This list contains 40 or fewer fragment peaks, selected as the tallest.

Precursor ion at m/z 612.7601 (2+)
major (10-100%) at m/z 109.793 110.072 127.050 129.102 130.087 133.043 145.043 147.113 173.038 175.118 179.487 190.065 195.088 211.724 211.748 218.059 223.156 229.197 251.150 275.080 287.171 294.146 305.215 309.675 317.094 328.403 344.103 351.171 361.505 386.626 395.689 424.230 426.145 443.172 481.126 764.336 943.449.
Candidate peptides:
1. C[Carbamidomethyl]GGSVFEHGM[Oxidation]K [99%]
Mods: carbamidomethylation on C1 and oxidation on M10
Elemental formula: C50H77N15O17S2
Calculated mass: 1223.5063 Da
Precursor error: -0.6 ppm
Matched intensity: 58%
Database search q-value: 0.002
Observed mass: 1223.506 Da
Marked peaks:
Imm-H 110.07
y1-H2O+ 129.10
y1-NH3+ 130.09
a1+ 133.04
y1+ 147.11
a2+ 190.07
int HG 195.09
b2+ 218.06
b3+ 275.08
y3-CH4SO+ 287.17
y2+ 294.15
b4-H2O+ 344.10
y3+ 351.17
y4-CH4SO+ 424.23
b5-H2O+ 443.17
y6+ 764.34

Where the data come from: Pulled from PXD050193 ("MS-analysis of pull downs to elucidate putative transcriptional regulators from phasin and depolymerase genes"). Organism(s): Cupriavidus necator H16. Sample conditions: strain: Re2058/pCB113 (derived from H16); material: promoter pull-down eluate from crude protein extract; medium: mineral salts medium with canola oil and urea; treatment: promoter DNA pull-down. Proteins were proteolysed with trypsin. Acquired on Q Exactive HF. Fragment m/z values are singly charged equivalents where a charge could be assigned, and as recorded otherwise.